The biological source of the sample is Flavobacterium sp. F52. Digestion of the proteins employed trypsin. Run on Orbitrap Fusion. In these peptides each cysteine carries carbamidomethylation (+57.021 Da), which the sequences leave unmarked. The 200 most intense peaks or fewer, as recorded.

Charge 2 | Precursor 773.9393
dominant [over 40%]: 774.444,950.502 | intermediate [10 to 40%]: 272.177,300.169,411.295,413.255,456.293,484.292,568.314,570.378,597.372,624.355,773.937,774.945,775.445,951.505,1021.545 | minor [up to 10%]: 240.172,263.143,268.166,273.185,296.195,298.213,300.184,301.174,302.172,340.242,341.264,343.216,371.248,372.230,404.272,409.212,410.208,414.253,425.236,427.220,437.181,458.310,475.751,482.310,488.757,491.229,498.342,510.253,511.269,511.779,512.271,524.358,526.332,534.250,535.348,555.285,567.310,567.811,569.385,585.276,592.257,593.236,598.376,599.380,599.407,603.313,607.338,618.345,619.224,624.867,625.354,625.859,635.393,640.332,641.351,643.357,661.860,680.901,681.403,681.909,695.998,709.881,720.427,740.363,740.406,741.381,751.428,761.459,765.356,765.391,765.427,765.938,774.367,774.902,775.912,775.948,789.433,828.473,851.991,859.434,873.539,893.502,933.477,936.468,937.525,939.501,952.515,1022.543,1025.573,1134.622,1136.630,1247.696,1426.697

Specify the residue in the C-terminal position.
Arginine, R.

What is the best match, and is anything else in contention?
WLLLAPIHLEEGR (near certain)

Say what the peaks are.
ion	m/z
y_8	950.502
precursor^2+	773.937
y_11^2+	624.355
a_2	272.177
b_3	413.255
y_8 iso1	951.505
y_9	1021.545
b_5	597.372
b_2	300.169
int. LLLA	411.295
y_10^2+ iso1	568.314
y_10	1134.622
y_9^2+	511.269
a_4	498.342
y_11	1247.696
y_10^2+	567.811
y_9 iso1	1022.543
y_6	740.363
y_8^2+	475.751
y_12^2+ iso1	681.403
y_12^2+ iso2	681.909
b_5 iso1	598.376
y_12^2+	680.901
y_5	603.313
precursor-NH3^2+	765.427
b_4	526.332
y_8 iso2	952.515
y_7^2+	427.220
y_8-NH3	933.477
int. LLA	298.213

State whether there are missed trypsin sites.
No, none.

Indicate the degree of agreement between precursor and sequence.
Error -1.7 ppm vs. calculated m/z 773.9407.

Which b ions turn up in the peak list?
b2, b3, b4 and b5.